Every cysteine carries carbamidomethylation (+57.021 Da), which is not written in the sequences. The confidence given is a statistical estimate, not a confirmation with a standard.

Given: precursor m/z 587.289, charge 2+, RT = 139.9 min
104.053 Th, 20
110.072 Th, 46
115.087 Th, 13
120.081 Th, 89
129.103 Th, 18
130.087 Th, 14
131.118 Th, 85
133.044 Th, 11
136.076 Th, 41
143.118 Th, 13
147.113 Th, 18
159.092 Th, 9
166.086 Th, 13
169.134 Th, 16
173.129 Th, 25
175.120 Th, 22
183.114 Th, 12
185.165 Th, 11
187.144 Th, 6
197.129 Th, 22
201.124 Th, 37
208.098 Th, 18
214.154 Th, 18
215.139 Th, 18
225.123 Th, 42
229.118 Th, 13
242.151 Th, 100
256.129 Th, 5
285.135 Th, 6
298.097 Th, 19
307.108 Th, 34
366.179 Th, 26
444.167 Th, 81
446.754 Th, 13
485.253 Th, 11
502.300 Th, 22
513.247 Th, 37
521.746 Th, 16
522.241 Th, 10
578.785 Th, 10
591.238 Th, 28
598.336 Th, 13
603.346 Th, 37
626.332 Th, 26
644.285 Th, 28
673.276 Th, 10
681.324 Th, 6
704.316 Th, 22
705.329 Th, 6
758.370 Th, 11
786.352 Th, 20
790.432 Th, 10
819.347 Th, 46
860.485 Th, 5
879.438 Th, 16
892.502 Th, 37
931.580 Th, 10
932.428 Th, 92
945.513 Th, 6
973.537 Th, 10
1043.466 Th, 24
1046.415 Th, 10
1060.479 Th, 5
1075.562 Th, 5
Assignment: LQLDLFHCQ
Estimated confidence: very high, 99%
Lower-ranked matches: n/a
Modified residues: only the fixed ones | Molecular formula: C52H80N14O15S | Calculated mass: 1172.5648 Da | Share of listed intensity explained: 52% | Bonds covered: 7 of 8 | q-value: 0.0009 | From protein: Putative hydroxypyruvate isomerase (HYI, A0A8V0ZK35) | Protein positions: 182-190 | Neutral mass: 1172.563 Da | Residues the ladder does not order: C8-Q9
Explained peaks: 242.151 (b2), 932.428 (y7), 120.081 (Imm-F), 444.167 (y3), 110.072 (Imm-H), 819.347 (y6), 225.123 (b2-NH3), 201.124 (internal-LD-CO), 513.247 (internal-DLFH), 307.108 (y2), 591.238 (y4), 1043.466 (y8-NH3), 704.316 (y5), 298.097 (internal-HC), 214.154 (a2), 521.746 (y8-H2O^2), 229.118 (internal-LD), 133.044 (Imm-C(cam)), 522.241 (y8-NH3^2), 578.785 (p-NH3^2), 285.135 (internal-FH), 1060.479 (y8)

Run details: Sample conditions: organism: Gallus gallus; fraction: high-pH fraction 7. The peptides come from proteins digested with trypsin. Instrument: Q Exactive, HCD.